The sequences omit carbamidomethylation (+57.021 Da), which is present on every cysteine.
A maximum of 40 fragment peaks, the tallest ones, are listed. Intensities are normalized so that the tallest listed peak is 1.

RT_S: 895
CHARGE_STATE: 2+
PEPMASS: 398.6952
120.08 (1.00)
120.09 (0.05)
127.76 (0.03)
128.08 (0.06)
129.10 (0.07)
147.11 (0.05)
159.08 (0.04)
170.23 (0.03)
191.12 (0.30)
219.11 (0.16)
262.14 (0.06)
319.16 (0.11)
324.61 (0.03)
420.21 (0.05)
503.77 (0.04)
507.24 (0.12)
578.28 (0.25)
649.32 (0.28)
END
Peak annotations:
ion	m/z
y1 +K	147.11
y2 +D	262.14
y3 +G	319.16
y4 +T	420.21
y5 +S	507.24
y6 +A	578.28
y7 +A	649.32
b2 +FA	219.11
y1-18	129.10
a2	191.12
internal AS	159.08
Imm-F	120.08
Call: FAASTGDK
ID confidence: very high, 99%
Close rivals: n/a
PTMs: none | Molecular formula: C34H53N9O13 | Precursor error: -0.5 ppm | Bonds covered: 7 of 7 | Protein match: Coatomer subunit beta' (LOC113504086, A0A7E5WNS7) | Protein's organism: Trichoplusia ni | Measured neutral mass: 795.376 Da | Termini: one end was not made by the enzyme

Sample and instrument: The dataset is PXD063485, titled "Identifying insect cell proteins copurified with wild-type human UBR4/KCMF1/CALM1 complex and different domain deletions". The analysed material came from Trichoplusia ni. The proteins had been digested by trypsin. Spectra from Orbitrap Exploris 480, fragmentation method HCD.